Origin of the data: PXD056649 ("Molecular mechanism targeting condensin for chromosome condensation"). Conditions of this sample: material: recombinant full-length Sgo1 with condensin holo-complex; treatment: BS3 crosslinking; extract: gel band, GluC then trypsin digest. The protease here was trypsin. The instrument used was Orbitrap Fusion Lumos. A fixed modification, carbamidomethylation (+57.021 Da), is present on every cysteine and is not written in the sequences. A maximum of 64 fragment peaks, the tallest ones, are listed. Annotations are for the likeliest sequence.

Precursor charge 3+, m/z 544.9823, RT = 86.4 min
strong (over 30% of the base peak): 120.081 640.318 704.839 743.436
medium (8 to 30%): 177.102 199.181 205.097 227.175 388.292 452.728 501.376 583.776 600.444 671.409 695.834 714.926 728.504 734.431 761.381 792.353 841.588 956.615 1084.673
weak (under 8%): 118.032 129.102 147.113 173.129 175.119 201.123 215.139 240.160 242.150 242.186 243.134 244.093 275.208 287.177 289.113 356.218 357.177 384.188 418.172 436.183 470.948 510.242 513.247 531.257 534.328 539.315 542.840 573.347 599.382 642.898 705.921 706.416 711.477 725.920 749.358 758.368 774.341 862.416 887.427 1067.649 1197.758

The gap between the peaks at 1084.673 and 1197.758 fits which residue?
Delta = 113.085; match: leucine or isoleucine (L/I) (residue mass 113.084).

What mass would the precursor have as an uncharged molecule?
Computed: 1631.925 Da. Method: (m/z − 1.00728) × 3.

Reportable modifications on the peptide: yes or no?
No.

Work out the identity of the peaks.
| m/z | ion |
|---|---|
| 120.08 | imm(F) |
| 129.10 | y1-H2O |
| 147.11 | y1 |
| 173.13 | internal SI-CO |
| 177.10 | a2 |
| 199.18 | internal IL-CO |
| 201.12 | internal SI |
| 205.10 | b2 |
| 227.18 | internal IL |
| 242.15 | internal IQ |
| 242.19 | internal LK |
| 244.09 | internal QD |
| 275.21 | y2 |
| 289.11 | internal GSGS |
| 357.18 | internal IQD |
| 388.29 | y3 |
| 418.17 | b5-H2O |
| 436.18 | b5 |
| 501.38 | y4 |
| 531.26 | b6-H2O |
| 534.33 | y9-NH3 2+ |
| 542.84 | y9 2+ |
| 599.38 | y10 2+ |
| 600.44 | y5 |
| 642.90 | y11 2+ |
| 671.41 | y12 2+ |
| 705.92 | y13-H2O 2+ |
| 706.42 | y13-NH3 2+ |
| 711.48 | y6-NH3 |
| 714.93 | y13 2+ |
| 728.50 | y6 |
| 734.43 | y14-H2O 2+ |
| 743.44 | y14 2+ |
| 774.34 | b8-H2O |
| 792.35 | b8 |
| 841.59 | y7 |
| 887.43 | b9-H2O |
| 956.62 | y8 |
| 1067.65 | y9-NH3 |
| 1084.67 | y9 |
| 1197.76 | y10 |

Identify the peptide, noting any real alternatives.
FGSGSIQDIQVILKK [confident]

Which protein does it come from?
Regulator of the glycerol channel 1 (RGC1, Q06108), residues 268 to 282; number of other genes with the same peptide: 1.

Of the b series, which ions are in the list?
b2, b5 and b8.

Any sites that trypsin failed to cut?
1 found, after K14.

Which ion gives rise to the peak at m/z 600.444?
The signal at m/z 600.444 is annotated y5: the last 5 residues (VILKK), charge 1+.